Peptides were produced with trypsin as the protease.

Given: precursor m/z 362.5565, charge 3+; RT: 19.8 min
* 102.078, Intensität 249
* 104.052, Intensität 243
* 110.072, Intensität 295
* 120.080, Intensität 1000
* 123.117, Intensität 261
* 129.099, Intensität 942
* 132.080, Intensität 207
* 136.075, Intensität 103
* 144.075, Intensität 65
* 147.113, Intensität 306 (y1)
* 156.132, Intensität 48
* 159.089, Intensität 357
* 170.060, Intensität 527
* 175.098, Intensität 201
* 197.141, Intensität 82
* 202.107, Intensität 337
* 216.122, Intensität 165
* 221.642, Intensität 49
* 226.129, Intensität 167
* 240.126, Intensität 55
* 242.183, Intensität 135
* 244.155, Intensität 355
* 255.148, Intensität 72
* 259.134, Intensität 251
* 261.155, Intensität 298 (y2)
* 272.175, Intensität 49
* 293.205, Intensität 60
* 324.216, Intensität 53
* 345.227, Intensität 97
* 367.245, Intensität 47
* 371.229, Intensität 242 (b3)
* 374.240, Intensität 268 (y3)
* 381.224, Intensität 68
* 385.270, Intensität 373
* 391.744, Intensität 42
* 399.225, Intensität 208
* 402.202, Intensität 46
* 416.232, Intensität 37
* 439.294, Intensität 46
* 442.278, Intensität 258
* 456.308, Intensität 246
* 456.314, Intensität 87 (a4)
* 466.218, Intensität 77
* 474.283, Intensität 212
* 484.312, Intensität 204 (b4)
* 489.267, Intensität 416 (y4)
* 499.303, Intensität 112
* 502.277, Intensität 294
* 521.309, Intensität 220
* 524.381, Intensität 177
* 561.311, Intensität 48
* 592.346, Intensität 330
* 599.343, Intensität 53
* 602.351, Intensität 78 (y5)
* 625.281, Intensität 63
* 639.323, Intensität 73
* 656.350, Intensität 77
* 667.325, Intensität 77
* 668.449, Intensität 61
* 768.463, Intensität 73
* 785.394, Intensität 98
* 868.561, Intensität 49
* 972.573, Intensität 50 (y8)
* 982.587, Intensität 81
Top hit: LKEILDLNK
Confidence: 0.99
Mods: none; Formula: C49H88N12O15; Explained intensity: 16%; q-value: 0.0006